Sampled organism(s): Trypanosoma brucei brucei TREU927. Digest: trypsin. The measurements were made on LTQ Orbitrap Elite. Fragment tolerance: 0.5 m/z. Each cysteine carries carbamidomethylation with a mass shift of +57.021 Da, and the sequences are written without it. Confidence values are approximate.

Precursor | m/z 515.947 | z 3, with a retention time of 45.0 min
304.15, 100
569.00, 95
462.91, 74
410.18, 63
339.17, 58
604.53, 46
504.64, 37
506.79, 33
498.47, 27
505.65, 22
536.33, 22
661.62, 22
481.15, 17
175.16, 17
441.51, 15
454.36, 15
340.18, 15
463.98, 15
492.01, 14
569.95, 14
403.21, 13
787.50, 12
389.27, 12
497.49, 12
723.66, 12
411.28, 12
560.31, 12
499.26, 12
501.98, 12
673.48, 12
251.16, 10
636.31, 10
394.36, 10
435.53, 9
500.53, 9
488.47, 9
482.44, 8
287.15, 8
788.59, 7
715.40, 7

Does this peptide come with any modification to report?
Yes, the peptide is modified: cyclisation to pyroglutamate on the N-terminus.

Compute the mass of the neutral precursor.
It comes to 1544.819 Da, via (m/z − 1.00728) × 3.

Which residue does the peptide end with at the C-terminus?
The residue is arginine (R).

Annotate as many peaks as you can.
175.16: y1 +R
389.27: y3 +TL
536.33: y4 +F
673.48: y5 +H
787.50: y6 +N
394.36: y6++
462.91: y7++ +H
569.00: y9++ +VL
604.53: y10++ +A
661.62: y11++ +N
441.51: y11+++
339.17: b3 +[-17.0265]-QLN
410.18: b4 +A
411.28: b4 13C
788.59: y6 13C

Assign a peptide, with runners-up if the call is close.
[-17.0265]-QLNAVLHNHFTLR (confidence 99%)

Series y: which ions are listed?
y1, y3, y4, y5, y6, y7, y9, y10 and y11.

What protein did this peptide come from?
Uncharacterized protein (Tb05.45E22.350, Q57Z41), residues 100 to 112.

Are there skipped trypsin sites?
No missed cleavages.

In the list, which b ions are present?
b3 and b4.